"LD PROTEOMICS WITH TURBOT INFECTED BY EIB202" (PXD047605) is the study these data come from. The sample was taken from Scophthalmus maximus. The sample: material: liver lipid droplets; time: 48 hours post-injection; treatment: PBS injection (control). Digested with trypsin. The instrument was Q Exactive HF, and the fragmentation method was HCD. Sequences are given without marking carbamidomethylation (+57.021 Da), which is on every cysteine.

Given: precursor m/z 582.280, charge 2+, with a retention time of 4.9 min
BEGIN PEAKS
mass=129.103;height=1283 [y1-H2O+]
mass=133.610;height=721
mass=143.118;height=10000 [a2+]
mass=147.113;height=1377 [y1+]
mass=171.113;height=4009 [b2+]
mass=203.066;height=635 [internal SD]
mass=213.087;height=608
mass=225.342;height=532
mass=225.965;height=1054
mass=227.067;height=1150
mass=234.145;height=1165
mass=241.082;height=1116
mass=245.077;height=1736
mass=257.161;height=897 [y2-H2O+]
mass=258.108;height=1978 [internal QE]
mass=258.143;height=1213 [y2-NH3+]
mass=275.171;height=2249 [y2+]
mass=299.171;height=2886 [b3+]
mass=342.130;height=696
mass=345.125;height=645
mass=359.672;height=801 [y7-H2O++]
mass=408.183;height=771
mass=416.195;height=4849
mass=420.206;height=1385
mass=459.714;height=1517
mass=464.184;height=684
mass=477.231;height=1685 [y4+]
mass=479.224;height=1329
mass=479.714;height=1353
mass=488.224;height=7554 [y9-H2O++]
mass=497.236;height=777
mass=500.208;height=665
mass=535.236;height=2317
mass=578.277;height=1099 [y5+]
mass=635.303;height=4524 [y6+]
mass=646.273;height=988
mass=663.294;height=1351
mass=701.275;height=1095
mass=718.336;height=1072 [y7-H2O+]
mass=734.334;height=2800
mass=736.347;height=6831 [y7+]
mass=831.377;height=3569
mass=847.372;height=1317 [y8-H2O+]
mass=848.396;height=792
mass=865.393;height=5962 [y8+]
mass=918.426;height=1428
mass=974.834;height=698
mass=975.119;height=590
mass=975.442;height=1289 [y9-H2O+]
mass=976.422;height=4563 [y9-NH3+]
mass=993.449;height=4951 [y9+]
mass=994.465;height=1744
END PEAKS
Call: AVQETGTSDQK
Estimated confidence: confident
Close rivals: -
Modified residues: none
Elemental formula: C46H78N14O21
Calculated mass: 1162.5466 Da
Bond coverage: 8 of 10
Precursor neutral mass: 1162.545 Da
Residues whose order the peaks leave open: A1-V2, S8-D9